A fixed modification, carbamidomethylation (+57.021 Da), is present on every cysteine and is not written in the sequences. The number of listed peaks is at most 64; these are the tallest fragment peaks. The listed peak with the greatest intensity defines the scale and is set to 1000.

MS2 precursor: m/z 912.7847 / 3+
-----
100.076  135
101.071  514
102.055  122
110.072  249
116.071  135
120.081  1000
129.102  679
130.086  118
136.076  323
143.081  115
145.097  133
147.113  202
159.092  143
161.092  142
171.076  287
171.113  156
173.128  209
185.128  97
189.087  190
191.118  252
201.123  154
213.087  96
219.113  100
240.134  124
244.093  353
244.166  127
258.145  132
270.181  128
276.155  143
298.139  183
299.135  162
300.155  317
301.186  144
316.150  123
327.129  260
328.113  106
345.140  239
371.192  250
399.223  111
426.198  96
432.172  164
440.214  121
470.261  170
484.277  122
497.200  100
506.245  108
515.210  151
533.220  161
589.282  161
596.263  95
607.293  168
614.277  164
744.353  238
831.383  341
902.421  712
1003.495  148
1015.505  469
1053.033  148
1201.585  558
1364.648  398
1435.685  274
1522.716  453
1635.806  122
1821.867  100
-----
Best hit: STQDTVVALDALSAYWIASHTTEEK (confidence 99%)
PTMs: none
Mass error: +1.2 ppm
Intensity explained: 78%
Residues the ladder does not order: S1-T2, Q3-D4, A8-L9, D10-A11, T22-E23
Matched peaks: {"902.421": "y8", "129.102": "y1-H2O", "1201.585": "y10", "101.071": "Imm-Q", "1015.505": "y9", "1522.716": "y13", "1364.648": "y11", "244.093": "internal-QD", "831.383": "y7", "136.076": "Imm-Y", "300.155": "internal-ALD", "171.076": "b2-H2O", "1435.685": "y12", "327.129": "internal-TQD-H2O", "371.192": "internal-ALDA", "110.072": "Imm-H", "345.140": "internal-TQD", "744.353": "y6", "173.128": "internal-TV-CO", "147.113": "y1", "189.087": "b2", "298.139": "internal-DTV-H2O", "607.293": "y5", "432.172": "b4", "614.277": "b6-H2O", "299.135": "b3-H2O", "589.282": "y5-H2O", "533.220": "b5", "171.113": "internal-VA", "201.123": "internal-TV", "515.210": "b5-H2O", "1053.033": "y19^2+", "1003.495": "y18^2+", "159.092": "Imm-W", "276.155": "y2", "161.092": "a2", "258.145": "y2-H2O", "270.181": "internal-VVA", "316.150": "internal-DTV", "1635.806": "y14", "102.055": "Imm-E", "130.086": "y1-NH3", "399.223": "internal-VALD", "506.245": "y4", "1821.867": "y16", "185.128": "internal-AL"}

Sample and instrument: Proteins were proteolysed with trypsin. The instrument in this experiment was Q Exactive HF-X.